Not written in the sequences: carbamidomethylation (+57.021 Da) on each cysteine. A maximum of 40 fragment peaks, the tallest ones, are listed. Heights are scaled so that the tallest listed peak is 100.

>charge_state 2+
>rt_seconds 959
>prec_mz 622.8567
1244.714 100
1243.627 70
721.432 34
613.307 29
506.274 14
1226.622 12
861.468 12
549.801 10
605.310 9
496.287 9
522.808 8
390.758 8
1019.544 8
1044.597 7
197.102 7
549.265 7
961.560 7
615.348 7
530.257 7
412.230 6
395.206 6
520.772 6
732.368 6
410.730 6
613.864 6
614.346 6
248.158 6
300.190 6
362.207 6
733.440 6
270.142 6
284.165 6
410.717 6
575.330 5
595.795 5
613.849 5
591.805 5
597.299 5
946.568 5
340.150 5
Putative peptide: TVVSHPLVQHK
ID confidence: near certain, 99%
Lower-ranked matches: none
Modified residues: none
Elemental formula: C56H93N17O15
Calculated monoisotopic mass: 1243.7037 Da
Cleavages seen: 6 of 10
From protein: Uracil phosphoribosyltransferase (upp, B8GYP3)
Position in protein: 5-15
Taxon: Caulobacter vibrioides
Specificity: one end was not made by the enzyme
Residues whose order the peaks leave open: T1-V2, S4-H5, P6-V8
Assigned peaks: 300.190 (b3); 395.206 (y3-NH3); 412.230 (y3); 506.274 (b5-H2O); 522.808 (y9++); 549.801 (b10++); 575.330 (PLVQH internal); 613.849 (precursor-H2O++); 614.346 (precursor-NH3++); 721.432 (y6); 961.560 (b9); 1044.597 (y9); 1244.714 (precursor)

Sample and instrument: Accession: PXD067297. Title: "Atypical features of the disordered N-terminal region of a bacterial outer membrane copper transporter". The sample originates from Caulobacter vibrioides NA1000. Experimental condition: strain: NA1000; medium: PYE. Protease: trypsin. The spectra were recorded on timsTOF Pro.